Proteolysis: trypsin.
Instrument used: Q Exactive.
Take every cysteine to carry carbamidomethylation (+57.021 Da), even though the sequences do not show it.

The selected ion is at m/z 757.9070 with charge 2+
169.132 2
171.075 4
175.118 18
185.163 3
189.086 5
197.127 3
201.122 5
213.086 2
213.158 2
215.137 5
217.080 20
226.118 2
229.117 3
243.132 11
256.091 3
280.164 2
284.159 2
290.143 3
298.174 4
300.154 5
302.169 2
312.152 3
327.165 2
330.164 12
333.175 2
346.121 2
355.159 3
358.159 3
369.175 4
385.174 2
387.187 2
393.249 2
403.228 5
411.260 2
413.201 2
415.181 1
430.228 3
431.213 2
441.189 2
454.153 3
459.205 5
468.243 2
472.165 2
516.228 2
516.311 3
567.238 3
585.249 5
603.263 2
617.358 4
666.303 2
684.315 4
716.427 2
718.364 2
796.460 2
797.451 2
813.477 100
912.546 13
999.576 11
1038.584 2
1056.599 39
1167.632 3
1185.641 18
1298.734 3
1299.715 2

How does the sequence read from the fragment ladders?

At charge 2+, a precursor m/z of 757.9070 gives a neutral mass of 1513.799 Da.

y ions: C-terminus first, starting mass water plus a proton (19.018):
y1 175.118: +156.100 = R
y2 290.143: +115.025 = D
y3 403.228: +113.085 = L/I
y4 516.311: +113.083 = L/I
y5 617.358: +101.047 = T
y6 716.427: +99.069 = V
y7 813.477: +97.050 = P
y8 912.546: +99.069 = V
y9 999.576: +87.030 = S
y10 1056.599: +57.023 = G
y11 1185.641: +129.042 = E
y12 1298.734: +113.093 = L/I
Last y -> MH+ (whole peptide): 216.07 = possibly D + T, or E + S (order not shown)

b-ion series, N-terminus onward, starting at 1.007 (a proton):
b2 217.080: +216.073 = possibly D + T, or E + S (order not shown)
b3 330.164: +113.084 = L/I
b4 459.205: +129.041 = E
b5 516.228: +57.023 = G
b6 603.263: +87.035 = S

These steps get as far as [216.073 Da]LEGSVPVTLLDR, leaving the gaps open. Any L could be I.

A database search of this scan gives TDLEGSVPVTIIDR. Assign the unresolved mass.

- TD: calculated 216.075, observed 216.073
The peptide's calculated mass is 1513.799 Da.

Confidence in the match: high, 99%
Peak labels: y1 = 175.118; y2 = 290.143; y3 = 403.228; y4 = 516.311; y5 = 617.358; y6 = 716.427; y7 = 813.477; y8 = 912.546; y9 = 999.576; y10 = 1056.599; y11 = 1185.641; y12 = 1298.734; b2 = 217.080; b3 = 330.164; b4 = 459.205; b5 = 516.228; b6 = 603.263; y10-18 = 1038.584; y11-18 = 1167.632; b3-18 = 312.152; b6-18 = 585.249; b7-18 = 684.315; a2 = 189.086; a3 = 302.169; a4 = 431.213; internal VP-28 = 169.132; internal VP = 197.127; internal VT = 201.122; internal TI = 215.137; internal DL = 229.117; internal LE = 243.132; internal PVT-18 = 280.164; internal SVP = 284.159; internal PVT = 298.174; internal LEG = 300.154; internal DLE = 358.159; internal LEGS = 387.187; internal PVTI = 411.260; internal DLEG = 415.181